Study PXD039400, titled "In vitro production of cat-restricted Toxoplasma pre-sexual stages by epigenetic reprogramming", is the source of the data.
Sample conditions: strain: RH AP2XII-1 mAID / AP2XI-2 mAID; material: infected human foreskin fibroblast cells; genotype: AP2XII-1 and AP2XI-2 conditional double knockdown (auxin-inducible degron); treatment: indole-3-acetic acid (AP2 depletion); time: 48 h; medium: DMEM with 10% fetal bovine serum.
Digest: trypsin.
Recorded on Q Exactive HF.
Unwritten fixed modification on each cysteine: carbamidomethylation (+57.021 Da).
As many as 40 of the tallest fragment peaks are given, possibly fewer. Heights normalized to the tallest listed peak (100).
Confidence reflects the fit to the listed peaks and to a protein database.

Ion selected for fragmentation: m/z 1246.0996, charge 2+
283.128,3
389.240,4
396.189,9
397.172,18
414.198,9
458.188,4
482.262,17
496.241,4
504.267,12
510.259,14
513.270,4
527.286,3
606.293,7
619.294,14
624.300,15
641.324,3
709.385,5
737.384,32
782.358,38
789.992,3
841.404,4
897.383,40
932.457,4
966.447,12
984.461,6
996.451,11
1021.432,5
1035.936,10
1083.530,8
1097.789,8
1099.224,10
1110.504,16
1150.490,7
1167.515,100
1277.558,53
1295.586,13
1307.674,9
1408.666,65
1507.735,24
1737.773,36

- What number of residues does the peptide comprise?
  The peptide has 22 residues.

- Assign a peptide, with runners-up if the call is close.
  QLGDINIDDVLQGNVDYDDLEK, near certain, 99%

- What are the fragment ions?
  y3: 389.240
b4-H2O: 396.189
b4-NH3: 397.172
b4: 414.198
internal NIDD: 458.188
y4: 504.267
b5-NH3: 510.259
b5: 527.286
y5: 619.294
b6-NH3: 624.300
b6: 641.324
b7-NH3: 737.384
y6: 782.358
y7: 897.383
b9-H2O: 966.447
b9: 984.461
y8: 996.451
b10: 1083.530
y9: 1110.504
y10-NH3: 1150.490
y10: 1167.515
y11-H2O: 1277.558
y11: 1295.586
y12: 1408.666
y13: 1507.735
y15: 1737.773

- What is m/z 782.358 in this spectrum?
  m/z 782.358 is due to y6, that is, the last 6 residues (YDDLEK), charge 1+.

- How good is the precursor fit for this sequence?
  A theoretical m/z of 1246.0954 puts the error at +3.4 ppm.

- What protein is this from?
  Eukaryotic translation initiation factor 3 subunit 10, putative (BN1205_047740, B9PUT9, Toxoplasma gondii), residues 689 to 710.

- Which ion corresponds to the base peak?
  Ion y10 is the peak at m/z 1167.515: the last 10 residues (GNVDYDDLEK), charge 1+.